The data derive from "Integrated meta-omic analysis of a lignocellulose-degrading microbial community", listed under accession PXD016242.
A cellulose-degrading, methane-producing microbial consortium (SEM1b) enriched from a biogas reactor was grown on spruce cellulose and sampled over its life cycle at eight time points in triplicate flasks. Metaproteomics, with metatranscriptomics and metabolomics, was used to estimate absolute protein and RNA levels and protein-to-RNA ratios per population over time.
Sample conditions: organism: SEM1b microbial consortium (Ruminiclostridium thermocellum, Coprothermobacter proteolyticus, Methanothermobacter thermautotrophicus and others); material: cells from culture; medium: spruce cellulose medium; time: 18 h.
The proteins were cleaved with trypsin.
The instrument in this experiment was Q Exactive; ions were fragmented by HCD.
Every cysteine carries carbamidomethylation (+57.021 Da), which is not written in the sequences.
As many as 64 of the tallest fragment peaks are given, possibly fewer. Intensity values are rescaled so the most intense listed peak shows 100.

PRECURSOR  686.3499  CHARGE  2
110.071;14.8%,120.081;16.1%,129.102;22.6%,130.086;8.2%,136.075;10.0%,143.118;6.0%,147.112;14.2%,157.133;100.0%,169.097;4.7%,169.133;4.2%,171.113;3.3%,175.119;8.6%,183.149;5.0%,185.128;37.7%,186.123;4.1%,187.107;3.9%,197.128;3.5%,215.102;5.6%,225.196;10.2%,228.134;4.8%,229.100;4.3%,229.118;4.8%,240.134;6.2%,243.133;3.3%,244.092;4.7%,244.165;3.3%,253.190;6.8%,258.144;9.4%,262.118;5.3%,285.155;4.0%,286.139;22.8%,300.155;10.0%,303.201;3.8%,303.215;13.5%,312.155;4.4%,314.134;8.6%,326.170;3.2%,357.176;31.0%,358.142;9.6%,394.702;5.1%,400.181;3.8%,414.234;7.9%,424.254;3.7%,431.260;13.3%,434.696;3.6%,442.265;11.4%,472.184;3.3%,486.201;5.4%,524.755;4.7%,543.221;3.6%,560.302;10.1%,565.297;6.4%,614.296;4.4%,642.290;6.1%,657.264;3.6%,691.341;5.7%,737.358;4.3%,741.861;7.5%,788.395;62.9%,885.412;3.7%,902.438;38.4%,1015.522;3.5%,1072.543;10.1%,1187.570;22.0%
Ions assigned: y1 +K = 147.11, y3 +GV = 303.20, y4 +Q = 431.26, y5 +E = 560.30, y6 +M = 691.34, y7 +P = 788.40, y7++ = 394.70, y8 +N = 902.44, y9 +I = 1015.52, y10 +G = 1072.54, y11 +D = 1187.57, b2 +AI = 185.13, b3 +D = 300.16, b4 +G = 357.18, y1-H2O = 129.10, y1-NH3 = 130.09, y4-NH3 = 414.23, y8-NH3 = 885.41, a2 = 157.13, internal GI-CO = 143.12, internal GI = 171.11, internal IN = 228.13, internal PM = 229.10, internal ID = 229.12, internal GIN = 285.16, internal IDG = 286.14, internal PME = 358.14, internal DGIN = 400.18, internal NPME = 472.18, internal PMEQ = 486.20, internal PMEQG = 543.22, internal PMEQGV = 642.29
Leading candidate: AIDGINPMEQGVK [confident]
Mods: none | Order not fixed by the main ion series: A1-I2, G11-V12